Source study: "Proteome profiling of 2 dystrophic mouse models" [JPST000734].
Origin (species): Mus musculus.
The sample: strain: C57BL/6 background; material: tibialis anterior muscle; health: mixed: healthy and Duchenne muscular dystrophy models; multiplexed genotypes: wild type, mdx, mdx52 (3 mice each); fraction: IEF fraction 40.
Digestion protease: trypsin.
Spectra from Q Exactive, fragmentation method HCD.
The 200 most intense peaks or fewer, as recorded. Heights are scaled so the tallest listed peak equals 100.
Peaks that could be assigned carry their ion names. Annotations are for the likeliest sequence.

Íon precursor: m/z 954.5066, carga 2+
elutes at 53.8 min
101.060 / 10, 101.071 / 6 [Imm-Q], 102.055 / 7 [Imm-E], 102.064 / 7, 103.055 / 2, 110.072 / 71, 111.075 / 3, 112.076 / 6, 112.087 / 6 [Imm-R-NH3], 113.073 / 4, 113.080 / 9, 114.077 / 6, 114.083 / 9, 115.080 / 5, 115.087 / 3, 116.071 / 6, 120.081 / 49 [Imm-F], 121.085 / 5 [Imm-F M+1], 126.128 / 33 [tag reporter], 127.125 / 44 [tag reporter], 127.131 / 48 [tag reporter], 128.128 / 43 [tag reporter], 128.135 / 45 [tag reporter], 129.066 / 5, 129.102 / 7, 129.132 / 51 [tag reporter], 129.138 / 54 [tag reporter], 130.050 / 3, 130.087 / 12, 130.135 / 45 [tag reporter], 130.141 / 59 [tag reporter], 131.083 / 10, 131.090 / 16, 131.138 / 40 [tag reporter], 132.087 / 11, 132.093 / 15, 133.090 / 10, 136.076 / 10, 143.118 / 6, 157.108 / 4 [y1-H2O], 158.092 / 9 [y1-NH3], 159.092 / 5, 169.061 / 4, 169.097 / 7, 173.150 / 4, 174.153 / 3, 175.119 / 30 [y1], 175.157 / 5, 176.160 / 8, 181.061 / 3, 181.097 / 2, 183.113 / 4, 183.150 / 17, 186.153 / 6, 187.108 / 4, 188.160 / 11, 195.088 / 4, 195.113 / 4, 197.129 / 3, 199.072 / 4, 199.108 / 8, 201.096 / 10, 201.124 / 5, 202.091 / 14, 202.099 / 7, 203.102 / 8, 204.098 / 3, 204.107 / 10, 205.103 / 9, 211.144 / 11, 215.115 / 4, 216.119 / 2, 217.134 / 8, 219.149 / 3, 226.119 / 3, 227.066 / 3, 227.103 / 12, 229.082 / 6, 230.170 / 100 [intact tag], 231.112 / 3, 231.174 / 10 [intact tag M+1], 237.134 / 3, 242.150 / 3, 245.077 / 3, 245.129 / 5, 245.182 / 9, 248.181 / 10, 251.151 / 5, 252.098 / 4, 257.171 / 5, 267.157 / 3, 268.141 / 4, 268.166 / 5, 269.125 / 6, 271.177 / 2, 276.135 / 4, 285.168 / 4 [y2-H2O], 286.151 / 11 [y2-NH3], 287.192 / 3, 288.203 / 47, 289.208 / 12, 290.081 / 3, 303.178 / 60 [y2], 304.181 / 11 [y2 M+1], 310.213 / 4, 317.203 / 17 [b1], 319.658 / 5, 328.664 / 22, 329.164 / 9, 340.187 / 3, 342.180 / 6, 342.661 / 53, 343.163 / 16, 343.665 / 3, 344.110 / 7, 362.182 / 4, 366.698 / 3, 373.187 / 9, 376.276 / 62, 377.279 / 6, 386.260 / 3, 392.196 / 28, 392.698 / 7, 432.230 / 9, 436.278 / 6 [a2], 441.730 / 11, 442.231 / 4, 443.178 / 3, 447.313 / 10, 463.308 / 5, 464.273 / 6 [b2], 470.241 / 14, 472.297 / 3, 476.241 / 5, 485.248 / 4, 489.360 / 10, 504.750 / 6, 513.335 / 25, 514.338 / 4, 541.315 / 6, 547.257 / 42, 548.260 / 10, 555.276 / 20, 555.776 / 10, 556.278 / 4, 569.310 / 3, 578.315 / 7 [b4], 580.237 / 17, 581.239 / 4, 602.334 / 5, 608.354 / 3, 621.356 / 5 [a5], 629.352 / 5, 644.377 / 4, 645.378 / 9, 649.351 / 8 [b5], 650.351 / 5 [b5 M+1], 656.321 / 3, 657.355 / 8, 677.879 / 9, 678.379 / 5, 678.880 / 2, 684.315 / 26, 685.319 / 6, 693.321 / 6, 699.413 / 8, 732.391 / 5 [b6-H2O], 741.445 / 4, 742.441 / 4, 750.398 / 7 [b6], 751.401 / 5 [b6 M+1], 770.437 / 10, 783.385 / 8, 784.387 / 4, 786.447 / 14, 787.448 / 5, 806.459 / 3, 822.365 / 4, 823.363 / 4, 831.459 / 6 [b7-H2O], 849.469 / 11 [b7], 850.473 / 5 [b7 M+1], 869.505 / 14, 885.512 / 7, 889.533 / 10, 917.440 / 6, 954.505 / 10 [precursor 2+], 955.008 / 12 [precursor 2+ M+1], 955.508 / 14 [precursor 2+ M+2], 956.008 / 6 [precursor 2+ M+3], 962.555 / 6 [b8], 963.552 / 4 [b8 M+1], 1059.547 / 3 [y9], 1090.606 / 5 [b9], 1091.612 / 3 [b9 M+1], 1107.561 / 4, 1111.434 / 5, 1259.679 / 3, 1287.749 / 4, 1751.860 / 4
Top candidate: [TMT6plex]-SFGGATVLQALSEDQR
Conf.: confident
Molecular formula: C79[13C]4H135N22[15N]O28
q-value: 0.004
Protein: Platelet-activating factor acetylhydrolase (Pla2g7, Q60963)
Protein positions: 272-287
Taxon: Mus musculus
Precursor neutral mass: 1906.999 Da
Specificity: one end was not made by the enzyme
Order taken from the database: A10-D14